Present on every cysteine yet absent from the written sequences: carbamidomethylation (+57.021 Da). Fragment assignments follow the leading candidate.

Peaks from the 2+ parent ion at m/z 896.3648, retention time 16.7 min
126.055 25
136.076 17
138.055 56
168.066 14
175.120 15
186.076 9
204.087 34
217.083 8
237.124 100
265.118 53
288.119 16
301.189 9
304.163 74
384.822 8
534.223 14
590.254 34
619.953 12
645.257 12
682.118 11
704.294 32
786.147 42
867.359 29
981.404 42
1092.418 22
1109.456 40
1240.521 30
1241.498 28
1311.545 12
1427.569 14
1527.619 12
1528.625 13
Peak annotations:
175.12	y1
304.16	y2
590.25	y5
704.29	y6
867.36	y7
981.40	y8
1109.46	y9
1240.52	y10
1311.55	y11
1527.62	y13
265.12	b2
1092.42	y9-NH3
534.22	b5-H2O
1241.50	b11-H2O
237.12	a2
217.08	internal TD
288.12	internal TDA
136.08	Y immonium
1528.63	y13 M+1
Matches:
1) TYTDAMQNYNGNDER, firm
Elemental formula: C72H106N22O30S; Calculated mass: 1790.7166 Da; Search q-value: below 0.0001; Protein match: Tetraspanin-7 (Tspan7, Q62283); Precursor neutral mass: 1790.715 Da; Residues whose order the peaks leave open: T1-Y2, T3-D4, G11-D13

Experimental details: Organism of origin: Mus musculus. Experimental condition: strain: GAN-KP gastric cancer cells; material: extracellular vesicles from conditioned medium. Protein cleavage by trypsin. MS used: Q Exactive.